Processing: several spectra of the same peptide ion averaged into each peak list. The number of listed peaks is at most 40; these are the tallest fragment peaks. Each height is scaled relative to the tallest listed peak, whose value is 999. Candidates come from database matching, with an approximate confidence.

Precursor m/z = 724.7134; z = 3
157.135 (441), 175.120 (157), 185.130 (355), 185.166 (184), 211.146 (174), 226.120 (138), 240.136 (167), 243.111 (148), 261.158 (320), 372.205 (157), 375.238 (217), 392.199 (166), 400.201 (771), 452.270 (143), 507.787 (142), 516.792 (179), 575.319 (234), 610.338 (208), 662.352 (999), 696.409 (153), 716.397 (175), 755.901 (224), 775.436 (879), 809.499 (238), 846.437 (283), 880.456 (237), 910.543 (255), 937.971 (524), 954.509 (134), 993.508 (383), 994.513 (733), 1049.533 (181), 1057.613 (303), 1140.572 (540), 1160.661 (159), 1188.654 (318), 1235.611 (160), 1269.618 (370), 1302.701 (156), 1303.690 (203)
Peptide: ALIDAARNEADEKLSAELSR (confidence 99%)
Molecular formula: C90H154N28O34; Theoretical neutral mass: 2171.1182 Da; Intensity explained: 61%; Protein match: RNA polymerase-associated protein RapA (rapA, P60240); Location: 901-920; Stretches of unproven order: A1-L2, A5-E9, A10-D11, A16-E17, L18-S19
Identified fragments: 175.12 = y1, 375.24 = y3, 575.32 = y5, 662.35 = y6, 775.44 = y7, 452.27 = y8^2+, 516.79 = y9^2+, 880.46 = y16^2+, 937.97 = y17^2+, 994.51 = y18^2+, 185.13 = b2, 954.51 = b9, 1140.57 = b11, 1269.62 = b12, 755.90 = b14^2+, 507.79 = y9-18^2+, 157.14 = a2, 400.20 = internal RNE

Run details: Organism(s): Escherichia coli. The peptide ions were fragmented by HCD.